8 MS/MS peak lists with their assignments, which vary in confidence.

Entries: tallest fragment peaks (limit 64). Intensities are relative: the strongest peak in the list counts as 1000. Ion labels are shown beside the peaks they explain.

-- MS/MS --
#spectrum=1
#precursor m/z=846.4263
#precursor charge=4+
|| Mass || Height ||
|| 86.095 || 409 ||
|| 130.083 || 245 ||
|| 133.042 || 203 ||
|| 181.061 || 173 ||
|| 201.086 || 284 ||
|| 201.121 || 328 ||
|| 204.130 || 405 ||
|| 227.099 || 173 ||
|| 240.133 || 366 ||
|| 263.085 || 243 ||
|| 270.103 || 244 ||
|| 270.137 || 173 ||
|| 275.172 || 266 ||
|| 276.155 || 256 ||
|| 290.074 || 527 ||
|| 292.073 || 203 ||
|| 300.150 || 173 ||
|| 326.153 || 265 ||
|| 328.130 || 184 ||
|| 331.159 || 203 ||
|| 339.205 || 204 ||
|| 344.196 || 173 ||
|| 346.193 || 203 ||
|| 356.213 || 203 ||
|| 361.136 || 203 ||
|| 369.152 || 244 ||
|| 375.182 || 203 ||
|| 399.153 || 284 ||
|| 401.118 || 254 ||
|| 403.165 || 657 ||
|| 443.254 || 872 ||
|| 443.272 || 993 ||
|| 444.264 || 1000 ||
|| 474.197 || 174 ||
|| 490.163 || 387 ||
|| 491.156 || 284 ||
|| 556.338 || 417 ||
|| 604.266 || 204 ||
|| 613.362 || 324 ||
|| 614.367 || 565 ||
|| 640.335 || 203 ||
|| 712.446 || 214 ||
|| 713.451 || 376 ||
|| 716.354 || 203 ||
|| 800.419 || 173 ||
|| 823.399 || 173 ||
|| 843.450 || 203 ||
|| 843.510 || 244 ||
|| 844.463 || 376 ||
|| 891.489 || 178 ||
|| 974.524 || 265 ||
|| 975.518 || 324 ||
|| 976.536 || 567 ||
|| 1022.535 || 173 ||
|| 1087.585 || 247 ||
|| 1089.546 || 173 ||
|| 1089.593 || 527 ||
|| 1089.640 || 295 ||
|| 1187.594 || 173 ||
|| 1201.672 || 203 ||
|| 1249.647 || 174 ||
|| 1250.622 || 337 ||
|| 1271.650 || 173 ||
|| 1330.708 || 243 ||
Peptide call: no confident match
Measured neutral mass: 3381.676 Da

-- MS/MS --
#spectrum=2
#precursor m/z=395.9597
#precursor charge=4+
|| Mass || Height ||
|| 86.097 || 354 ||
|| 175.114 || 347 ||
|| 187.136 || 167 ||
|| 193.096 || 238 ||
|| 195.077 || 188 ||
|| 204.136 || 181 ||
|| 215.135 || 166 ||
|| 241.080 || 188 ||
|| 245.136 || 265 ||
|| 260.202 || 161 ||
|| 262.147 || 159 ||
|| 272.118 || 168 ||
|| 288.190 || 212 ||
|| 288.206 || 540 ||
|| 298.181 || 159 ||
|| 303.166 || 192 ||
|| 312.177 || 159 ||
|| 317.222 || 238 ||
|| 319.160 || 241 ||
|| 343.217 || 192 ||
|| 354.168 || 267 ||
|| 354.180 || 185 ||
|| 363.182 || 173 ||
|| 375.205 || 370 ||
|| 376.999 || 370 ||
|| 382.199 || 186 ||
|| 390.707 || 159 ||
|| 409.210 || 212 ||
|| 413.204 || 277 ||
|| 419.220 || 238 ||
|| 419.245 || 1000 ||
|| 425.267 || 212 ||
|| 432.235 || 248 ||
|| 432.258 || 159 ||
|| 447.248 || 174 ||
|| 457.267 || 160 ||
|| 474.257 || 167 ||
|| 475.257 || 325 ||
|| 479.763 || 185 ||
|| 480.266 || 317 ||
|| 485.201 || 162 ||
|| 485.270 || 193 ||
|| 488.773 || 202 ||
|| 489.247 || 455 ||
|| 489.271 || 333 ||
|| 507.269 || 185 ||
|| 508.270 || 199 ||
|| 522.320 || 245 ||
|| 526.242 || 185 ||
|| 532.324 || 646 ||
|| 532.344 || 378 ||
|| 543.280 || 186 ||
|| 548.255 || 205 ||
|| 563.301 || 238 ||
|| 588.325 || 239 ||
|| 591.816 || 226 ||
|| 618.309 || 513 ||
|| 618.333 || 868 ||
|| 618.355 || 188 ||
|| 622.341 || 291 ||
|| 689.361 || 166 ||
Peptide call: unassigned
Measured neutral mass: 1579.810 Da

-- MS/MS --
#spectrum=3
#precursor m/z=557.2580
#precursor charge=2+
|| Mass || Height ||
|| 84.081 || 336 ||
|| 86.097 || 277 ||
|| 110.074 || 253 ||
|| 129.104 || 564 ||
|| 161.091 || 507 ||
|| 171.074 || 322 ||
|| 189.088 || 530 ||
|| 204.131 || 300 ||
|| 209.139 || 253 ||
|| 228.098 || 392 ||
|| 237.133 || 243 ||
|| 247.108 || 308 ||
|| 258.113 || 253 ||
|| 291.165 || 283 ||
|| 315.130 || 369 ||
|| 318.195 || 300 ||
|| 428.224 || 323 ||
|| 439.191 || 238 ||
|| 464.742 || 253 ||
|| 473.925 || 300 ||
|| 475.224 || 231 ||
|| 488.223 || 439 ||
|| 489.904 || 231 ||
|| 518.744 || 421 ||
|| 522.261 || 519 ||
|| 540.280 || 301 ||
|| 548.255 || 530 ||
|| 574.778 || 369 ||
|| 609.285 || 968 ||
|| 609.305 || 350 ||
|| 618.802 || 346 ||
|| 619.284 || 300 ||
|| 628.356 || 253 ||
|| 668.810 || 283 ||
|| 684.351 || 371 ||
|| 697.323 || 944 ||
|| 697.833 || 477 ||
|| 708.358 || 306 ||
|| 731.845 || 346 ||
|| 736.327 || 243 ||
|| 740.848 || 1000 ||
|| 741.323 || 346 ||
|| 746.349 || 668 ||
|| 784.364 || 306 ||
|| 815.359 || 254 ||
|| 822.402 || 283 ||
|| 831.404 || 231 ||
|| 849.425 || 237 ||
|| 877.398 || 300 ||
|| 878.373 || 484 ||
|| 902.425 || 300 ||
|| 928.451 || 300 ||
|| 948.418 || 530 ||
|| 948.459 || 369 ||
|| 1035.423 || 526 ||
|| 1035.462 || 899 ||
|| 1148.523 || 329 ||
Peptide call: no confident match
Measured neutral mass: 1112.501 Da

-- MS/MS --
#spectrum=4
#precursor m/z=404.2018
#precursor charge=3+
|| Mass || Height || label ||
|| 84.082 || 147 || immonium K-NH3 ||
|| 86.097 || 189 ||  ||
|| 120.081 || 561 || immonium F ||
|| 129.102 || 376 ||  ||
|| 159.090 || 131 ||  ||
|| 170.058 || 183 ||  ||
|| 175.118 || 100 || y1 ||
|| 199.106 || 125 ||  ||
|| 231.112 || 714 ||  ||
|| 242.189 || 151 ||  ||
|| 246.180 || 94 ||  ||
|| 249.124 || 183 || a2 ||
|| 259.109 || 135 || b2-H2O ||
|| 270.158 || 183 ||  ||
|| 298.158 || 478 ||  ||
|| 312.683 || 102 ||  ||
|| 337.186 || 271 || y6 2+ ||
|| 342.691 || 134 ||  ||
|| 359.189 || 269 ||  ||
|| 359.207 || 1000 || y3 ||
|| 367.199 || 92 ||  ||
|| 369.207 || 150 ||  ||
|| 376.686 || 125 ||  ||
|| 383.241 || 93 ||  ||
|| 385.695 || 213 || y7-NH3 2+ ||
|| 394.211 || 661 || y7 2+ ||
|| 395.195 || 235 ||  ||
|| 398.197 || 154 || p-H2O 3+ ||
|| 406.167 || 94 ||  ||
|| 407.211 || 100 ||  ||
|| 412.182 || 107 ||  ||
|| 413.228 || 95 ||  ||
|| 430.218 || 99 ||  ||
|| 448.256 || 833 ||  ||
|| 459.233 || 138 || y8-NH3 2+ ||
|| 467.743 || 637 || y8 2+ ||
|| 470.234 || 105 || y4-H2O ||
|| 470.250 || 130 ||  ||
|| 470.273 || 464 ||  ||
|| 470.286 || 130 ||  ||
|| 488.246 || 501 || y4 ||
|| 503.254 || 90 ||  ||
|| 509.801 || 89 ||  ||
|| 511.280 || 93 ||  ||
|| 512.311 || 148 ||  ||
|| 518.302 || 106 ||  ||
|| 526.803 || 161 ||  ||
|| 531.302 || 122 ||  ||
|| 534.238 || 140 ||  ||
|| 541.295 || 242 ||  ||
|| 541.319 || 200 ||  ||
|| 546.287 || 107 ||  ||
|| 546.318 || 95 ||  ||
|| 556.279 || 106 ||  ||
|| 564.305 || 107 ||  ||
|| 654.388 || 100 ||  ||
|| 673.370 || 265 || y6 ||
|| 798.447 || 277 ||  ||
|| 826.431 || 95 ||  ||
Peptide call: EFFNGKEPSR, 0.90
Chemical formula: C54H79N15O17; Taxon: Homo sapiens; Measured neutral mass: 1209.584 Da; Residues the ladder does not order: E1-F2, G5-K6, P8-S9

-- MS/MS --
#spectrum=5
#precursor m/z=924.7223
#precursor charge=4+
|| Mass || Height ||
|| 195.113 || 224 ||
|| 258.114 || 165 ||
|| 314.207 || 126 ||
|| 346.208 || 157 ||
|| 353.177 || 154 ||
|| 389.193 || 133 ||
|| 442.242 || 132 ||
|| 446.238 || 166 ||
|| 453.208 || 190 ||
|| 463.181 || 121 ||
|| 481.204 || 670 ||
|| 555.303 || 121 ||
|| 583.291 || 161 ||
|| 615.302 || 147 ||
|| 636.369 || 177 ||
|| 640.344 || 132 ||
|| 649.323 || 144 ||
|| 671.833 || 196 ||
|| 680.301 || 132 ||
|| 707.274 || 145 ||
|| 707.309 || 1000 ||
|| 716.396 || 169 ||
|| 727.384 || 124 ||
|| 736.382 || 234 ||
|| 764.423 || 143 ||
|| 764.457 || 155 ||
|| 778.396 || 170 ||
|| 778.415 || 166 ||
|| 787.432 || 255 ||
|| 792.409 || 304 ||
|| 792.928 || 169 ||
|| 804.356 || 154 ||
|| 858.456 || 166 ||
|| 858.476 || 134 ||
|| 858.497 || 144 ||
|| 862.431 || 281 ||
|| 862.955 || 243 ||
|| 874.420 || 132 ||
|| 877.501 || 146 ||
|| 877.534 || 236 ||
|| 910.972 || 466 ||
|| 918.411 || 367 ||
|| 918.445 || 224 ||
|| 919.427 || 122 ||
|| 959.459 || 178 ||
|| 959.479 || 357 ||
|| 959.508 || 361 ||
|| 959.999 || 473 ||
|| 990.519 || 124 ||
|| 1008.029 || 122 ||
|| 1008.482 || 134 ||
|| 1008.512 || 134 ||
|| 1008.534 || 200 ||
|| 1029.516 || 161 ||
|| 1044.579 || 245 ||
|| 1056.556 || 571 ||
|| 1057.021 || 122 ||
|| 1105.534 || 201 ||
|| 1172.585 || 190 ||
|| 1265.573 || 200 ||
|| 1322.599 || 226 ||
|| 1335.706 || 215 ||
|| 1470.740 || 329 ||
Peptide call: unassigned
Measured neutral mass: 3694.860 Da

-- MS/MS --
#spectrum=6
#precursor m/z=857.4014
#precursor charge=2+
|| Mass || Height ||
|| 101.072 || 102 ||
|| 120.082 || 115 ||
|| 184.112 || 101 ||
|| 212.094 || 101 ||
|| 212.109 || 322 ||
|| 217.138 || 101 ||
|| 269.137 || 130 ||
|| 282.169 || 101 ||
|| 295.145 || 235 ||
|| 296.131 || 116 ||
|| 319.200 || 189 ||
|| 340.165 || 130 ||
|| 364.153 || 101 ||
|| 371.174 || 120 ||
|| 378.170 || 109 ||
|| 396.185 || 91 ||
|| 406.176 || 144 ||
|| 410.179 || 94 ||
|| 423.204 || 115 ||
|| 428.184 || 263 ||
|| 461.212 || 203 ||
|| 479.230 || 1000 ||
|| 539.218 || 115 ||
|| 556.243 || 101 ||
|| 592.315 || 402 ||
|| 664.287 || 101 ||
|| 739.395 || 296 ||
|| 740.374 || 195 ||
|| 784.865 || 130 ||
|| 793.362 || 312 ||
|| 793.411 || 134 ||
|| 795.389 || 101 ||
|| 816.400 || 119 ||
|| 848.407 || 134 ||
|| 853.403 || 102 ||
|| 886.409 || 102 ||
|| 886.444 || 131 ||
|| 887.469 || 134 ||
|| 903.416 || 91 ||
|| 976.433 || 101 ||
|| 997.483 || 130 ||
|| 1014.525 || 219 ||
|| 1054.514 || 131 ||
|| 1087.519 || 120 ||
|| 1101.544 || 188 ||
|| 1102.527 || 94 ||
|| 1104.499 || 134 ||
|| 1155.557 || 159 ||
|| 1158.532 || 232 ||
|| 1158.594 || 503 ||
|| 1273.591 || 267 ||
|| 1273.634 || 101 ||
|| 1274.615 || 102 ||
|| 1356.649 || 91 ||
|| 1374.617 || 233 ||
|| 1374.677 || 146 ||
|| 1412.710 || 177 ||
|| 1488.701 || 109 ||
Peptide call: none found
Measured neutral mass: 1712.788 Da

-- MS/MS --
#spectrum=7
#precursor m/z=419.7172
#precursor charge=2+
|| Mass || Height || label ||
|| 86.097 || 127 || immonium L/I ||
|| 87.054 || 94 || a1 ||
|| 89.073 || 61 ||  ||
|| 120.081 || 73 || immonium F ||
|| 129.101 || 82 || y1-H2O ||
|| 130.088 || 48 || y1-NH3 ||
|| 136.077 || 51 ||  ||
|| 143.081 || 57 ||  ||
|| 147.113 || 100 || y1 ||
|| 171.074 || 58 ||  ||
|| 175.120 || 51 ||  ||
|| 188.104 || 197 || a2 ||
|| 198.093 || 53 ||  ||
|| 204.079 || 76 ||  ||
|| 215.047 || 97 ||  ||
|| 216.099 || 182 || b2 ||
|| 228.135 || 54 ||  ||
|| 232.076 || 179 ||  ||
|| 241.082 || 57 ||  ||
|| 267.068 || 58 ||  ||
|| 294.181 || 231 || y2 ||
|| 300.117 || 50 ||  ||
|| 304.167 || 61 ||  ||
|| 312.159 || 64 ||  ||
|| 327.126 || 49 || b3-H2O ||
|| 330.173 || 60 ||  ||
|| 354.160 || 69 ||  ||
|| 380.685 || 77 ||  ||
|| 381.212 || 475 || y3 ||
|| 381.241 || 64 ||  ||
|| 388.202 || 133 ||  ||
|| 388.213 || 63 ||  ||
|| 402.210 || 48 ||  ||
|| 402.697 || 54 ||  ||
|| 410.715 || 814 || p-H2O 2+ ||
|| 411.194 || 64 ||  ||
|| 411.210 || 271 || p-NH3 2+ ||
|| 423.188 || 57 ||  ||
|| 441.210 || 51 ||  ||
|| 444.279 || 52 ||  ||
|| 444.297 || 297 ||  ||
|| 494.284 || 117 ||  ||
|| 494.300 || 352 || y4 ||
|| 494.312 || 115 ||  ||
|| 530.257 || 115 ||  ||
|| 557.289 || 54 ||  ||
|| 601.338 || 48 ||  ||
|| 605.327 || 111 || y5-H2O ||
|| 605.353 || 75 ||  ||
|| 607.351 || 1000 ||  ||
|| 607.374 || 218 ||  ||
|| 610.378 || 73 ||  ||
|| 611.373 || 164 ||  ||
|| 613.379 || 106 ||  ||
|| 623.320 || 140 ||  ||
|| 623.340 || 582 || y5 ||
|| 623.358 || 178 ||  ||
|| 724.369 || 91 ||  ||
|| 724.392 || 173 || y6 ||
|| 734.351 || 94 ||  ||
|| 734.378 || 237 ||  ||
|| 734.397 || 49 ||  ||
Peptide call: NTEISFK, 0.95
Chemical formula: C37H59N9O13; Measured neutral mass: 837.420 Da; Residues the ladder does not order: none

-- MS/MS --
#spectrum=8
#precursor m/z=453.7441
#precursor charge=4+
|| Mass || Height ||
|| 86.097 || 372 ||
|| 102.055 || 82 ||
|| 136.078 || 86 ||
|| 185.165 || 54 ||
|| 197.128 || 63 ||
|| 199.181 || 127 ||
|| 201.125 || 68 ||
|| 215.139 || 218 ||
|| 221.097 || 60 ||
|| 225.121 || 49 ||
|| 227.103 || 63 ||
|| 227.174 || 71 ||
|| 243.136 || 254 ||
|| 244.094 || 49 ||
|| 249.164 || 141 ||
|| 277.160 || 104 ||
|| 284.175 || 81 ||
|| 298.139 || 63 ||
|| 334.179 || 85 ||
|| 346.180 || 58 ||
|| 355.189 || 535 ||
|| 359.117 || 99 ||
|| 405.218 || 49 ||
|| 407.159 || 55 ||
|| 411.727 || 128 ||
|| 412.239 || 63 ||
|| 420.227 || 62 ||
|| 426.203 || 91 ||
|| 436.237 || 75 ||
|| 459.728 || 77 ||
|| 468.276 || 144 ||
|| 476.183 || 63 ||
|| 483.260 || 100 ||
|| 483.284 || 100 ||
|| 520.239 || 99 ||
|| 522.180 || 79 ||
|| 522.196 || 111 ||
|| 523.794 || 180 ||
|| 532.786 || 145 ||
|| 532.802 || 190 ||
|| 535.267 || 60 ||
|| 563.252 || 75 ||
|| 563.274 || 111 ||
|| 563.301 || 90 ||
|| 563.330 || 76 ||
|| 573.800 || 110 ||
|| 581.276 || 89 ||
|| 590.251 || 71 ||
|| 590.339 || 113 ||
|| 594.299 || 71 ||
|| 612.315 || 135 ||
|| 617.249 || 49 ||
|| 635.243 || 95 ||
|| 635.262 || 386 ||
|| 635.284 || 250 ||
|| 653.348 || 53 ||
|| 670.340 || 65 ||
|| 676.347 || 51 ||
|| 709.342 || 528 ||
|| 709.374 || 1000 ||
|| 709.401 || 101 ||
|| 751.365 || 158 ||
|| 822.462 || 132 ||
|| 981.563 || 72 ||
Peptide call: no confident match
Measured neutral mass: 1810.947 Da

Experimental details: Source species: Homo sapiens. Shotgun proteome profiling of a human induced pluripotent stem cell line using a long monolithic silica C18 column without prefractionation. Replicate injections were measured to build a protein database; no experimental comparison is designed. Tryptic peptides from 4 µg cell lysate, injected onto 2 m monolithic silica C18 capillary column (100 µm i.d.), 8 h gradient at 500 nL/min, TripleTOF 5600. The enzyme used for digestion was trypsin. Tandem mass spectra were obtained on TripleTOF 5600.